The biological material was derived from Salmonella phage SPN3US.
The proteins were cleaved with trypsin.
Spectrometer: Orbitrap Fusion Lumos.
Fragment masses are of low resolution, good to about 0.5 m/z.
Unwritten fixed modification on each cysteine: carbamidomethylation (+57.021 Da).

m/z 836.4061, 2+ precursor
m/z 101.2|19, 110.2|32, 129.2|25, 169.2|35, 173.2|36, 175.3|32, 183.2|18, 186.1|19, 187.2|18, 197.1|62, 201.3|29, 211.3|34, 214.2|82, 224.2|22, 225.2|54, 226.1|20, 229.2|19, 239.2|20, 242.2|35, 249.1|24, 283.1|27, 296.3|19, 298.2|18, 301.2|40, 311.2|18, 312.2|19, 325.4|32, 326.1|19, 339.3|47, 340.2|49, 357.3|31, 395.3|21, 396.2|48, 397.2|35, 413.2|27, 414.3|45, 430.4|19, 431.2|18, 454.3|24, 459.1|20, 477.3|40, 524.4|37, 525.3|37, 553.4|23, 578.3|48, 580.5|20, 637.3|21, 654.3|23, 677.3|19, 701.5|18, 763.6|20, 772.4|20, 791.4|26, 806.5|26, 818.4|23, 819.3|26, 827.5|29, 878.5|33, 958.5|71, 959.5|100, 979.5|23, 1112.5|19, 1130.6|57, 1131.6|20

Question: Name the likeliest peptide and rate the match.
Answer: {"QLDGQPVQEVTHSFS": 0.99}

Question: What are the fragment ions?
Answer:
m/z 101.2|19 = a1+, 110.2|32 = H immonium, 129.2|25 = unknown, 169.2|35 = unknown, 173.2|36 = unknown, 175.3|32 = unknown, 183.2|18 = unknown, 186.1|19 = unknown, 187.2|18 = unknown, 197.1|62 = unknown, 201.3|29 = unknown, 211.3|34 = unknown, 214.2|82 = a2+, 224.2|22 = b2-H2O+, 225.2|54 = b2-NH3+, 226.1|20 = unknown, 229.2|19 = unknown, 239.2|20 = unknown, 242.2|35 = b2+, 249.1|24 = unknown, 283.1|27 = unknown, 296.3|19 = unknown, 298.2|18 = unknown, 301.2|40 = unknown, 311.2|18 = unknown, 312.2|19 = unknown, 325.4|32 = unknown, 326.1|19 = unknown, 339.3|47 = b3-H2O+, 340.2|49 = y3+, 357.3|31 = b3+, 395.3|21 = unknown, 396.2|48 = b4-H2O+, 397.2|35 = unknown, 413.2|27 = unknown, 414.3|45 = b4+, 430.4|19 = unknown, 431.2|18 = unknown, 454.3|24 = unknown, 459.1|20 = unknown, 477.3|40 = y4+, 524.4|37 = unknown, 525.3|37 = b5-NH3+, 553.4|23 = unknown, 578.3|48 = y5+, 580.5|20 = unknown, 637.3|21 = unknown, 654.3|23 = unknown, 677.3|19 = y6+, 701.5|18 = unknown, 763.6|20 = y14-H2O++, 772.4|20 = y14++, 791.4|26 = unknown, 806.5|26 = y7+, 818.4|23 = unknown, 819.3|26 = unknown, 827.5|29 = p-H2O++, 878.5|33 = unknown, 958.5|71 = unknown, 959.5|100 = unknown, 979.5|23 = unknown, 1112.5|19 = unknown, 1130.6|57 = y10+, 1131.6|20 = y10+ 13C

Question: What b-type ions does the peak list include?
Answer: b2, b3 and b4.

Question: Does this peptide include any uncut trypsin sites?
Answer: No missed sites.

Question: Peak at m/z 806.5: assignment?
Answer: The peak at m/z 806.5 comes from y7+, that is, the last 7 residues (EVTHSFS), charge 1+.

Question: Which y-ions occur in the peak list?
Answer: y3, y4, y5, y6, y7, y10 and y14.